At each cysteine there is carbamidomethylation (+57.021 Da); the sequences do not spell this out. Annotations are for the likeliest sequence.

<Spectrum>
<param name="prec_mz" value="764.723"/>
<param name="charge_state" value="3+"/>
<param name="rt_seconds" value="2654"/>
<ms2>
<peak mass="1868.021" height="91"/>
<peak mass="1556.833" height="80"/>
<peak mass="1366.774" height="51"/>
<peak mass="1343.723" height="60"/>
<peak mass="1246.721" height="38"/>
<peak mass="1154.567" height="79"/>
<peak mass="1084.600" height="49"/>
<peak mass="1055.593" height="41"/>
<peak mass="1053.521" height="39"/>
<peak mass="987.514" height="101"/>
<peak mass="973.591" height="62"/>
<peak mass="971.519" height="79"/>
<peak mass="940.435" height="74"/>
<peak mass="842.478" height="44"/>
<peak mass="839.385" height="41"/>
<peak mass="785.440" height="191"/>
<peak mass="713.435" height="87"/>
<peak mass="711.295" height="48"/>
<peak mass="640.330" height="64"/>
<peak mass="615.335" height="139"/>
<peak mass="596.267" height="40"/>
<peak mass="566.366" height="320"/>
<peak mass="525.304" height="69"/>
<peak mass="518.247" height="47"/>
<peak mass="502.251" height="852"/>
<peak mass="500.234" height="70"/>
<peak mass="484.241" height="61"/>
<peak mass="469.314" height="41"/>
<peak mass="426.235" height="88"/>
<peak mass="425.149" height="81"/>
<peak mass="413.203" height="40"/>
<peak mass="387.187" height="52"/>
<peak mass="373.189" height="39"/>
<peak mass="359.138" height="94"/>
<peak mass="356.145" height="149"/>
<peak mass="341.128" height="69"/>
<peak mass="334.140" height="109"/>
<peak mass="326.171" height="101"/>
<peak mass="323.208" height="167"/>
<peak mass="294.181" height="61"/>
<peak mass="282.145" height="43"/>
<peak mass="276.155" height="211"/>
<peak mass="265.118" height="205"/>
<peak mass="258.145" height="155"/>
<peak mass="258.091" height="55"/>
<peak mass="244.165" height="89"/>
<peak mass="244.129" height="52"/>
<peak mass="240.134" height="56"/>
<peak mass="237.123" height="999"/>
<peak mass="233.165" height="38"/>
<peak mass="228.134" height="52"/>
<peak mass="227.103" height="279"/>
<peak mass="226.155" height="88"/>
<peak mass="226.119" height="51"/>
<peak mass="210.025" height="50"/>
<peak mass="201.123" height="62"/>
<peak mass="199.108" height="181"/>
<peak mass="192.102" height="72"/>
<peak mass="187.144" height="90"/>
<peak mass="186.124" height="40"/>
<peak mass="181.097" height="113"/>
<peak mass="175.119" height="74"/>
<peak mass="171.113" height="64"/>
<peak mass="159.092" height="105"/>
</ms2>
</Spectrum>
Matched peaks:
ion	m/z
a2	237.123
y4	502.251
int PE	227.103
y2	276.155
b2	265.118
y7	785.440
int PT	199.108
y2-H2O	258.145
int PEE	356.145
y5	615.335
int PT-H2O	181.097
imm W	159.092
y8	987.514
int CPT	359.138
y16	1868.021
int PTIN	426.235
b3	425.149
y13	1556.833
int PTINV	525.304
int CPT-H2O	341.128
int GL	171.113
int PTINVD	640.330
y4-H2O	484.241
y11	1343.723
int CP	258.091
int DK	244.129
y3-H2O	387.187
int IN	228.134
int LW[+15.9949]G	373.189
Putative peptide: TYCPTINVDKLW[+15.9949]GLLPEEK
Match confidence: 50%
Also possible: something unlisted (confidence 50%)
Neutral mass: 2291.147 Da

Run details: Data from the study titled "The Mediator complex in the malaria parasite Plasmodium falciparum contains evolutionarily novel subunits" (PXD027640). The sample under study is from Plasmodium falciparum 3D7. Experimental condition: strain: 3D7; genotype: PfMed31 HA-tagged; treatment: bait: PfMed31-HA. Digestion enzyme: trypsin. Instrument of acquisition: Q Exactive.